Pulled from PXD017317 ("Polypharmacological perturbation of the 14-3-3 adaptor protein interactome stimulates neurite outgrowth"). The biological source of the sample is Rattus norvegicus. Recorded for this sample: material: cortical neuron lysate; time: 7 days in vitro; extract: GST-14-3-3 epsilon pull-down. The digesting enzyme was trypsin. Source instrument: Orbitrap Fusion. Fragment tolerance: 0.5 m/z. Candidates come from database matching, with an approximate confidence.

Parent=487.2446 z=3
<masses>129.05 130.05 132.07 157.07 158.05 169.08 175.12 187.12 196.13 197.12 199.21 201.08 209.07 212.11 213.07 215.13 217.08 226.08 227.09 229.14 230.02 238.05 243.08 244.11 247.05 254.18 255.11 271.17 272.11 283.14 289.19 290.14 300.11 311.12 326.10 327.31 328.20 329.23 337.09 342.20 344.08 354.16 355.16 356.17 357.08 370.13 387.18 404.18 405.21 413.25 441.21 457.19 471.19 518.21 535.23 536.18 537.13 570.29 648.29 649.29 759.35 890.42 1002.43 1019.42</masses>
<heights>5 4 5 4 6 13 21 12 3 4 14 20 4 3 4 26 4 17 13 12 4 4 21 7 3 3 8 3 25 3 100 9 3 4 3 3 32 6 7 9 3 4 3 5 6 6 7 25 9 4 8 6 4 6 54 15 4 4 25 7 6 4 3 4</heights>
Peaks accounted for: y1 +R 175.12; y2 +N 289.19; y3 +D 404.18; y4 +M 535.23; y5 +L 648.29; y7 +NQ 890.42; y8 +E 1019.42; b2 +VD 215.13; b3 +I 328.20; b4 +L 441.21; b5 +E 570.29; y1-H2O 157.07; y1-NH3 158.05; y2-H2O 271.17; y2-NH3 272.11; y3-NH3 387.18; y4-NH3 518.21; y6-NH3 759.35; y8-NH3 1002.43; b2-H2O 197.12; a2 187.12; a3 300.11; a4 413.25; y3 M+1 405.21; y4 M+1 536.18; y5 M+1 649.29
Proposed sequence: VDILENQLMDNR, probability 99%
Mods: none | Monoisotopic mass: 1458.7137 Da | Backbone bonds with an ion: 9 of 11